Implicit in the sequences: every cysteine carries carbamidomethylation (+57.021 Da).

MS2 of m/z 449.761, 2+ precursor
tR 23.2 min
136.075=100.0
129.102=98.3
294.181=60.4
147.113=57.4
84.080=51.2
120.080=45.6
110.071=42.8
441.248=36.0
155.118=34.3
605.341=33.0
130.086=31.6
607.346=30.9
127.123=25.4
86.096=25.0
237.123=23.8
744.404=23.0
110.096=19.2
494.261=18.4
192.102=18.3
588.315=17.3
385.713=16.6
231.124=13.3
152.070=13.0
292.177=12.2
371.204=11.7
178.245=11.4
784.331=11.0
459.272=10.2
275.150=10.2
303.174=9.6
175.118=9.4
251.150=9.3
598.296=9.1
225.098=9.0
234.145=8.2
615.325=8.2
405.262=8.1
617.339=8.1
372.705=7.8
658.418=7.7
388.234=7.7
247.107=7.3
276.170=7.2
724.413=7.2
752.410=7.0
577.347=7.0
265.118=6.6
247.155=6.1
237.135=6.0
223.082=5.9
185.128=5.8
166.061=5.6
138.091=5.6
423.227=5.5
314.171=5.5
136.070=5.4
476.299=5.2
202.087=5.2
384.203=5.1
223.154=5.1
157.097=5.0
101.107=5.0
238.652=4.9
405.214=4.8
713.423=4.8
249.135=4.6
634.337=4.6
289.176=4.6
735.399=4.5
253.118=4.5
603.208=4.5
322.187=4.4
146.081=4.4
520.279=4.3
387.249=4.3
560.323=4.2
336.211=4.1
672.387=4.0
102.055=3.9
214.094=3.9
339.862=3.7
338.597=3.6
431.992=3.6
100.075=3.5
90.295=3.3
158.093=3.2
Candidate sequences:
* (+26)-KHLAEFK, 90%
Explained intensity: 64%; Bonds covered: 6 of 6; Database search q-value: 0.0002; Source protein: Large ribosomal subunit protein uL3 (rplC, A0A0S3UJT6); Order not shown by the fragments: none
Peaks accounted for:
84.080 → K-17 immonium
86.096 → L/I immonium
101.107 → K immonium
102.055 → E immonium
110.071 → H immonium
120.080 → F immonium
127.123 → a1
129.102 → y1-18
130.086 → y1-17
147.113 → y1
155.118 → b1
185.128 → internal-LA
223.154 → internal-HL-28
238.652 → b4^2
251.150 → internal-HL
275.150 → b2-17
276.170 → y2-18
292.177 → b2
294.181 → y2
303.174 → b5^2
314.171 → internal-LAE
322.187 → internal-HLA
372.705 → y6^2
387.249 → b3-18
388.234 → b3-17
405.214 → y3-18
405.262 → b3
423.227 → y3
441.248 → parent-17^2
459.272 → b4-17
476.299 → b4
494.261 → y4
577.347 → a5
588.315 → b5-17
605.341 → b5
607.346 → y5
724.413 → a6
744.404 → y6
752.410 → b6

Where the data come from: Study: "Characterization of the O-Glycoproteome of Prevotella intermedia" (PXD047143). The sample originates from Prevotella intermedia ATCC 25611 = DSM 20706. The protease used was trypsin. For these measurements the instrument was Orbitrap Fusion Lumos.